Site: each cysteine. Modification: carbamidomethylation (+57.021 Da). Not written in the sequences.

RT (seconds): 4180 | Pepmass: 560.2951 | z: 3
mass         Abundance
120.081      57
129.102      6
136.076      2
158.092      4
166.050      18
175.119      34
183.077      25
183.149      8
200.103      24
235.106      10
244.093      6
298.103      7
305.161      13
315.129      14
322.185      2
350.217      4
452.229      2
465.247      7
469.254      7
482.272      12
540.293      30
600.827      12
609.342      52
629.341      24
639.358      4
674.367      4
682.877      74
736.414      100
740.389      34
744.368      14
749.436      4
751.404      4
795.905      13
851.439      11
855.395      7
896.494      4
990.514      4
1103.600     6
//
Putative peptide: AQDFPLRDPVAFFR (confident)
Elemental formula: C79H115N21O20
Calculated monoisotopic mass: 1677.8627 Da
Precursor mass error: +0.4 ppm
Bond coverage: 10 of 13
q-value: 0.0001
Explained peaks: 120.081 is imm F, 158.092 is y1-NH3, 175.119 is y1, 183.077 is b2-NH3, 200.103 is b2, 244.093 is internal QD, 298.103 is b3-NH3, 305.161 is y2-NH3, 315.129 is b3, 322.185 is y2, 452.229 is y3-NH3, 465.247 is internal VAFF, 469.254 is y3, 482.272 is internal PLRD, 540.293 is y4, 600.827 is y10-NH3^2, 609.342 is y10^2, 639.358 is y5, 674.367 is y11-NH3^2, 682.877 is y11^2, 736.414 is y6, 740.389 is y12^2, 744.368 is b13-NH3^2, 795.905 is y13-NH3^2, 851.439 is y7, 990.514 is y8-NH3, 1103.600 is y9-NH3

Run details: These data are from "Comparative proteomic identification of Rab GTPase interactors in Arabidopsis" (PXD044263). Sample organism: Arabidopsis thaliana. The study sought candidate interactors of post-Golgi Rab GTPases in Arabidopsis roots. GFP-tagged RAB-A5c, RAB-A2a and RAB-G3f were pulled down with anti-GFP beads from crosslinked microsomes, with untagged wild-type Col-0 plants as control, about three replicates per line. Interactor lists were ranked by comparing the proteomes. Experimental condition: strain: Col-0; material: roots; treatment: naphthyl acetic acid; dose: 5 µM; time: 3 days after treatment (17 days growth); medium: 0.3x Murashige and Skoog, 1% sucrose, liquid; extract: anti-GFP co-immunoprecipitation of crosslinked microsomes. Digestion: trypsin. Acquired on Q Exactive.